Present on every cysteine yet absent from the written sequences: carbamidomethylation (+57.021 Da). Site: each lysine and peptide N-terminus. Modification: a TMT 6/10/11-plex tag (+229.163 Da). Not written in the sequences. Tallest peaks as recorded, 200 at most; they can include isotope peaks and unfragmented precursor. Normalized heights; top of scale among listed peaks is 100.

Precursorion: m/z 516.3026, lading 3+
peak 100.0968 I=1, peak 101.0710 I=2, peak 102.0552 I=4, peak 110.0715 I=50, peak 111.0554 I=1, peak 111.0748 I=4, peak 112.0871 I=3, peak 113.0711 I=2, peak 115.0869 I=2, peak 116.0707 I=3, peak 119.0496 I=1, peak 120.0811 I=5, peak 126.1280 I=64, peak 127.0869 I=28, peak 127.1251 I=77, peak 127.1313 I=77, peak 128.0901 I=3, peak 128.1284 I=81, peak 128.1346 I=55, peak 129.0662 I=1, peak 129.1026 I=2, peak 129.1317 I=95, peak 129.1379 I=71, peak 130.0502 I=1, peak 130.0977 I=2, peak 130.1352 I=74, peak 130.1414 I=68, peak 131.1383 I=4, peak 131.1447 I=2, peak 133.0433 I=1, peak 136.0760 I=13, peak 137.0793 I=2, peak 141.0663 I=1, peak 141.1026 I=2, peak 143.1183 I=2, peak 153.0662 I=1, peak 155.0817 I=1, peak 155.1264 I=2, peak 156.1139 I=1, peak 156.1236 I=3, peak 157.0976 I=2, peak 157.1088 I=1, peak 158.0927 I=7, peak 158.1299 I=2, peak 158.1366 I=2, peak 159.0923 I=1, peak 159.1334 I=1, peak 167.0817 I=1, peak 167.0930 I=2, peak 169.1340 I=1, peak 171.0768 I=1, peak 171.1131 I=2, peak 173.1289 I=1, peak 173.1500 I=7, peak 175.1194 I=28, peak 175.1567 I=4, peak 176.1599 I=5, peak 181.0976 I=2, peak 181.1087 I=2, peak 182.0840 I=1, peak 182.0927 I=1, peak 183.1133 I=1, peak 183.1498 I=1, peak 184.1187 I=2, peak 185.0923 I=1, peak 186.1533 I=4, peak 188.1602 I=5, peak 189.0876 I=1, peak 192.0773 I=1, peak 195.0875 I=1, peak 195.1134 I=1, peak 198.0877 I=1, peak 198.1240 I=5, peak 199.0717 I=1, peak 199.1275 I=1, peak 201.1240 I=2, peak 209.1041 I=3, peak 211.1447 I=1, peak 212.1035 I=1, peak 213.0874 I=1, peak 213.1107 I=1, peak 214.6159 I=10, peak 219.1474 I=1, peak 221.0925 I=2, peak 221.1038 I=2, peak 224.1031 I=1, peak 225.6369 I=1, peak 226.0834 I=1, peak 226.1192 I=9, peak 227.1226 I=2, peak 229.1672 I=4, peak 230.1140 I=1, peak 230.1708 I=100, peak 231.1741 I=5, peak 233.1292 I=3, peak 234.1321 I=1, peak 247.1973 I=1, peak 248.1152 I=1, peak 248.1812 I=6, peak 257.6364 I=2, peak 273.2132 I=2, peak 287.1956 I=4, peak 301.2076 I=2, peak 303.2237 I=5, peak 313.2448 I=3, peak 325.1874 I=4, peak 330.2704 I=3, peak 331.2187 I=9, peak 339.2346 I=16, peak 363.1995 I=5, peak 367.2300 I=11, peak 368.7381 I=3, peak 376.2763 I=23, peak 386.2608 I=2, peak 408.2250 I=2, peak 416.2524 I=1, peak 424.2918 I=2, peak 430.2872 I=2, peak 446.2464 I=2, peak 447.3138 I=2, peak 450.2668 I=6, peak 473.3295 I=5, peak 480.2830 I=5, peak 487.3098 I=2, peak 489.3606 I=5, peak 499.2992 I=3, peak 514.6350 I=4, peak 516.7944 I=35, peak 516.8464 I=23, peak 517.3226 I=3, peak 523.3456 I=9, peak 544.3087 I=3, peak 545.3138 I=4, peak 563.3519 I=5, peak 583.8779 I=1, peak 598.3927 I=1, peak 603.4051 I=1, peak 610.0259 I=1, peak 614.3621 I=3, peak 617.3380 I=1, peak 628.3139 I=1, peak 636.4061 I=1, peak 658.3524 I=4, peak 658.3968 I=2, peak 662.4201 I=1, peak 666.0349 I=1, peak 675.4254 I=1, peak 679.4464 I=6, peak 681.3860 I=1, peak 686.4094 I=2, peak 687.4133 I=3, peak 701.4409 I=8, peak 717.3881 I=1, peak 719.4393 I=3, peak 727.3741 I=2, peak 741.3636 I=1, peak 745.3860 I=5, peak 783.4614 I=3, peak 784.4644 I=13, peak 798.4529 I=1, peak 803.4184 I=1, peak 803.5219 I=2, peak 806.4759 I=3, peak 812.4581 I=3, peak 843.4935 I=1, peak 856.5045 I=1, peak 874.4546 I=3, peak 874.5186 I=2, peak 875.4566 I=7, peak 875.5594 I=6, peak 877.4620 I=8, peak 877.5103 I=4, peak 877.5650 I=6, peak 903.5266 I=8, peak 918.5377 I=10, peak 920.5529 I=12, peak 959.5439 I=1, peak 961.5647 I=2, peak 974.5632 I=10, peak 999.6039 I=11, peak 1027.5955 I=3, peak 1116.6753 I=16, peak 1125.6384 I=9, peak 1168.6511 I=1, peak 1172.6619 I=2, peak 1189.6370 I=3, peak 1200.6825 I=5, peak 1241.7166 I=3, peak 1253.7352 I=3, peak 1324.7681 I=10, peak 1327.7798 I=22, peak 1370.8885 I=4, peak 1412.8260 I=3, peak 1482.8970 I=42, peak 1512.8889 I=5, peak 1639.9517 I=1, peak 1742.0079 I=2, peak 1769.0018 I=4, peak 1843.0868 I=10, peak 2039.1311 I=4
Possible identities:
1. HM[Oxidation]LPSGFRK 0.98
PTMs: oxidation on M2 | Elemental formula: C64[13C]8H117N17[15N]2O16S | Error: +0.3 ppm | Intensity explained: 59% | Source protein: Large ribosomal subunit protein eL32 (RPL32, P62910) | Protein positions: 68-76 | Order taken from the database: P4-S5, F7-R8
Fragment assignments:
- y(1), 376.2763
- y(3), 679.4464
- y(4)++, 368.7381
- y(6), 920.5529
- b(1), 367.2300
- b(1)++, 184.1187
- b(2)++, 257.6364
- y(3)-NH3, 662.4201
- y(4)-NH3, 719.4393
- y(5)-NH3, 806.4759
- y(6)-NH3, 903.5266
- y(8)-CH4SO, 1116.6753
- b(2)-CH4SO, 450.2668
- b(3)-CH4SO, 563.3519
- a(1), 339.2346
- imm H, 110.0715
- imm R-NH3, 112.0871
- imm F, 120.0811
- whole tag, 230.1708
- reporter ion, 126.1280
- reporter ion, 127.1251
- reporter ion, 127.1313
- reporter ion, 128.1284
- reporter ion, 128.1346
- reporter ion, 129.1317
- reporter ion, 129.1379
- reporter ion, 130.1352
- reporter ion, 130.1414
- reporter ion, 131.1383
- reporter ion, 131.1447
- imm H 13C, 111.0748
- whole tag 13C, 231.1741

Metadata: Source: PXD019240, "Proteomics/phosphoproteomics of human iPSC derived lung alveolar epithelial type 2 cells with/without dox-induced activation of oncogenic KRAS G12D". In terms of species, the sample is from Homo sapiens. Experimental condition: strain: iPSC line with NKX2-1 GFP and SFTPC tdTomato reporters; material: iPSC-derived alveolar epithelial type 2 cells; genotype: doxycycline-inducible KRAS G12D in AAVS1; extract: whole proteome; tmt mix: doxycycline vs vehicle. The peptides result from digestion with trypsin. Measured on Q Exactive HF-X. Fragment m/z values are singly charged equivalents where a charge could be assigned, and as recorded otherwise.